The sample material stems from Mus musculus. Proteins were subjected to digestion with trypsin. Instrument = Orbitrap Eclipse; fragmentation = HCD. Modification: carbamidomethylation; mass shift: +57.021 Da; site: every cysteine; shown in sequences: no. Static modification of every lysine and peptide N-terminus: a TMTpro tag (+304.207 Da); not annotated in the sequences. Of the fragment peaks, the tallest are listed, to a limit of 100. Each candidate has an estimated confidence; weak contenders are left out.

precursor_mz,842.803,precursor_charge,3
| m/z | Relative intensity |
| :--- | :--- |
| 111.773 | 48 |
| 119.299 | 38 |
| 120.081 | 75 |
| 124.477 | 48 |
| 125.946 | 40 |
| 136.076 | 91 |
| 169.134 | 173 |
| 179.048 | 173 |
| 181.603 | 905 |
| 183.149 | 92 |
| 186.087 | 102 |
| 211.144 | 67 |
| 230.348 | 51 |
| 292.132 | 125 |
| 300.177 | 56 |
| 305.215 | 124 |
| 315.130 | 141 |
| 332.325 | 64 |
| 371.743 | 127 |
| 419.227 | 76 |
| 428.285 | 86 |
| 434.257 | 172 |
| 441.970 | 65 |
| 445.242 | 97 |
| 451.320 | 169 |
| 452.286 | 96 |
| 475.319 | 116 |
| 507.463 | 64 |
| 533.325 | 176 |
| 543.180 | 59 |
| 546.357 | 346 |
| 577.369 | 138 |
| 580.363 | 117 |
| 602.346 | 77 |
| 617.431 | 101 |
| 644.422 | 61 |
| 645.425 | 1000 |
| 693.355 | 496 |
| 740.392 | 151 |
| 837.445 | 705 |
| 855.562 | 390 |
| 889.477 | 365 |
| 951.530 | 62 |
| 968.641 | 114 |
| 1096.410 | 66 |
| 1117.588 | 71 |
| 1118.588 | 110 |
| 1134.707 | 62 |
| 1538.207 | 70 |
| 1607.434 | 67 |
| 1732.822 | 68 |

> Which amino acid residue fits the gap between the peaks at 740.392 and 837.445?
The separation is 97.053, consistent with proline (P) at residue mass 97.053.

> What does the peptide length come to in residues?
17 amino acid residues.

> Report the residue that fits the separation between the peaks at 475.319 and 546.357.
With a residue mass of 71.037, alanine (A) matches the gap of 71.038.

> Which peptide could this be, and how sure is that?
* IGAVPLIQGEYMIPCEK (almost certain, 99%)

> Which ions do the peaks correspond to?
imm(Y) 136.08, cleaved tag 305.22, internal QGE 315.13, y4^2 419.23, y1 451.32, internal PLIQ 452.29, b2 475.32, b3 546.36, y2 580.36, a4 617.43, b4 645.43, y3 740.39, y4 837.45, b6 855.56, b7 968.64

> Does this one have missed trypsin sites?
No missed sites.

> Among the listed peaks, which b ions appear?
b2, b3, b4, b6 and b7.

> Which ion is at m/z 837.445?
m/z 837.445 is labelled y4, which refers to the last 4 residues (PCEK), charge 1+.